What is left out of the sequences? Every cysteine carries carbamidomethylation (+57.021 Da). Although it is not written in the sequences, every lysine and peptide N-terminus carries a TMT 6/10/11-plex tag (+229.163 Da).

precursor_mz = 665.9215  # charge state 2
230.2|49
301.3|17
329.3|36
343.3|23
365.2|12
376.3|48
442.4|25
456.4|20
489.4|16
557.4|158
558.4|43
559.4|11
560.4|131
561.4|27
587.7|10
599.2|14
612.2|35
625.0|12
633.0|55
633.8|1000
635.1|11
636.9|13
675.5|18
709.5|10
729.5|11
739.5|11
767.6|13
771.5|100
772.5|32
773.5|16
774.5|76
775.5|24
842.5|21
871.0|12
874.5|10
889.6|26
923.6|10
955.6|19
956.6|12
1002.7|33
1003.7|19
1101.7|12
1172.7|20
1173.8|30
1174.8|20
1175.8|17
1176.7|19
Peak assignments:
| m/z | ion |
|---|---|
| 329.3 | b1 |
| 376.3 | y1 |
| 442.4 | b2 |
| 489.4 | y2 |
| 557.4 | b3 |
| 558.4 | b3 13C |
| 560.4 | y3 |
| 561.4 | y3 13C |
| 771.5 | b5 |
| 772.5 | b5 13C |
| 774.5 | y5 |
| 775.5 | y5 13C |
| 842.5 | b6 |
| 889.6 | y6 |
| 955.6 | b7 |
| 956.6 | b7 13C |
| 1002.7 | y7 |
| 1003.7 | y7 13C |
Top hit: VLDVDAIK (0.99)
Mods: only the fixed ones; Matched intensity: 36%; Cleavages seen: 6 of 7; Neutral mass: 1329.828 Da; Residues the ladder does not order: V4-D5

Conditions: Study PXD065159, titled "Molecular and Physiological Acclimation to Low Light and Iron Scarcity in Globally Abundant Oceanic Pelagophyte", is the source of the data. Material from Pelagomonas calceolata was analysed. Experimental condition: strain: CCMP1756; material: cells; medium: Aquil synthetic seawater; mixed conditions: iron replete, deplete and resupply at high and low light, day and night, plus pooled reference; fraction: 10. Enzymatic digestion was performed using trypsin. Fragmentation: CID; instrument: LTQ Orbitrap Velos. The fragment scans are low resolution (about ±0.5 m/z).